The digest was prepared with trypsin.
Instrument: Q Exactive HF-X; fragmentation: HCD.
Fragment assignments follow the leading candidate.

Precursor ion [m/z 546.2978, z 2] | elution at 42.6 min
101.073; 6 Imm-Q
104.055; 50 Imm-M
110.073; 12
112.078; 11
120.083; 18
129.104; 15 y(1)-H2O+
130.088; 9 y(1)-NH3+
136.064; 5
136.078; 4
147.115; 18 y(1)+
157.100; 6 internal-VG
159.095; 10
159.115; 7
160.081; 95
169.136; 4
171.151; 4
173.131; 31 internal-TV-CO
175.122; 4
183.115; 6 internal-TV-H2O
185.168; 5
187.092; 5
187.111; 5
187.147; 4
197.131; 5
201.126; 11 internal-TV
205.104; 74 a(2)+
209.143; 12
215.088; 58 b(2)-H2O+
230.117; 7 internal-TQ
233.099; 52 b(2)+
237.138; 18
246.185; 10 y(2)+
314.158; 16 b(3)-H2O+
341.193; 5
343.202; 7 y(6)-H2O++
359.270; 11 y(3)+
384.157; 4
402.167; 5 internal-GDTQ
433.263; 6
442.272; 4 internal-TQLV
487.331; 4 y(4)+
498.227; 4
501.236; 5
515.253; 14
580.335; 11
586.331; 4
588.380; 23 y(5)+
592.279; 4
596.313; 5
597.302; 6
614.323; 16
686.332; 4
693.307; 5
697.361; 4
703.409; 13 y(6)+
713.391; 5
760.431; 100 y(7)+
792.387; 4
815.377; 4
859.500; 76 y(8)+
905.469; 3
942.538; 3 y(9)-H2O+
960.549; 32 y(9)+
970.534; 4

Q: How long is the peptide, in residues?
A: A total of 10 residues.

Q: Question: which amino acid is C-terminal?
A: K, that is, lysine.

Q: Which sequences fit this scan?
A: MTVGDTQLVK (very strong, 99%)

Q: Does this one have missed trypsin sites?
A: There are none.

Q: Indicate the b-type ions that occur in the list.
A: b2.

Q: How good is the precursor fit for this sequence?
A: The computed m/z is 546.2919; the error is therefore +10.8 ppm.